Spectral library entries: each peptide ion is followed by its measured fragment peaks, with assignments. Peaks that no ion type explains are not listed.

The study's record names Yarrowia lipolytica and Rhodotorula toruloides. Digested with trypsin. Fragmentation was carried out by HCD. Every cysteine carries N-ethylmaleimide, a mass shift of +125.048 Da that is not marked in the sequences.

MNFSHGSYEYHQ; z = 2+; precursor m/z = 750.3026
110.0703  1000 immonium H
136.0738  216 immonium Y
147.0748  196 y1
246.0892  451 b2
284.1342  631 y2
510.7116  225 y8 2+
599.2408  224 b5-H2O
677.2751  298 b11 2+
741.2971  188 precursor-H2O 2+
883.3587  519 y7
1020.4210  679 y8
1053.4100  460 b9
1107.4343  281 y9
1216.4688  776 b10
Probability correct: 99%

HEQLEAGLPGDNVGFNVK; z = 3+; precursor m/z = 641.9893
110.0707  27 immonium H
129.1019  22 y1-H2O
130.0858  17 y1-NH3
147.1119  25 y1
155.0807  18 internal PG
183.1481  41 internal LP-CO
211.1432  19 internal LP
267.1093  24 b2
270.1076  46 internal PGD
319.1478  33 b5 2+
354.6685  63 b6 2+
360.2218  20 y3
383.1807  35 b7 2+
384.1508  56 internal PGDN
395.1640  28 b3
483.2187  54 internal PGDNV
507.2945  19 y4
508.2502  45 b4
514.7632  28 y10-H2O 2+
515.2534  55 y10-NH3 2+
523.7662  1000 y10 2+
564.3129  184 y5
637.2918  127 b5
663.3861  37 y6
680.8268  20 b13 2+
708.3301  43 b6
737.3549  26 a7
747.3456  41 b7-H2O
765.3513  601 b7
777.4211  50 y7
850.4379  127 a8
860.4260  42 b8-H2O
878.4347  426 b8
892.4518  48 y8
949.4702  151 y9
1029.4946  40 y10-NH3
1046.5242  645 y10
Probability correct: 99%

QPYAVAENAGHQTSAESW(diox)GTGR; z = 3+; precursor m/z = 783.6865
110.0704  29 immonium H
136.0746  146 immonium Y
208.1071  64 b2-H2O
209.0919  31 b2-NH3
235.1075  31 internal YA
372.1539  116 b3-NH3
390.2090  114 y4
394.1806  25 internal AGHQ
443.1915  193 b4-NH3
542.2573  34 b5-NH3
560.7618  72 b11-H2O 2+
608.2691  21 y5
624.7895  75 b12-H2O 2+
674.7935  58 y12 2+
675.3070  38 b13-H2O 2+
694.3041  25 y13-H2O 2+
695.3120  59 y6
703.3076  38 y13 2+
738.8257  49 y14 2+
777.6834  1000 precursor-H2O 3+
795.8509  73 y15 2+
818.8738  37 b16-H2O 2+
824.3593  39 y7
851.3648  80 y16-H2O 2+
860.3683  125 y16 2+
878.3670  32 y8-NH3
886.8869  63 y17-H2O 2+
887.3696  26 y17-NH3 2+
895.3913  68 y8
895.8859  567 y17 2+
945.4230  264 y18 2+
971.4235  31 b18-H2O 2+
980.9346  82 y19 2+
982.4241  78 y9
983.4592  43 b10-H2O
1062.4728  163 y20 2+
1065.4459  29 y10-H2O
1083.4664  142 y10
1211.5225  110 y11
Probability correct: 90%

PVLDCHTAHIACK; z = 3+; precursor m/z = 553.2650
110.0705  75 immonium H
129.1013  65 y1-H2O
130.0854  39 y1-NH3
147.1118  52 y1
169.1325  543 a2
197.1275  221 b2
310.2122  33 b3
348.6777  38 y5 2+
357.1595  29 y2-H2O
366.1228  37 internal CH
375.1692  153 y2
395.6811  30 b6 2+
425.2391  60 b4
434.7195  22 y7 2+
446.2057  176 y3
494.2496  30 y8-H2O 2+
503.2501  57 y8 2+
541.2514  23 b9-H2O 2+
547.2623  210 precursor-H2O 3+
550.2523  81 b9 2+
559.2910  75 y4
594.2343  18 internal LDCH
606.7959  34 b10 2+
608.2726  71 y9-H2O 2+
617.2783  290 y9 2+
642.3132  43 b11 2+
665.7855  50 y10-H2O 2+
674.7920  200 y10 2+
696.3491  97 y5
722.3284  229 y11-H2O 2+
731.3336  1000 y11 2+
767.3857  115 y6
771.8635  75 y12-H2O 2+
780.8680  433 y12 2+
868.4340  138 y7
962.4324  23 b8
1005.4927  53 y8
1099.4983  26 b9
1233.5455  23 y9
1348.5779  40 y10
Probability correct: 99%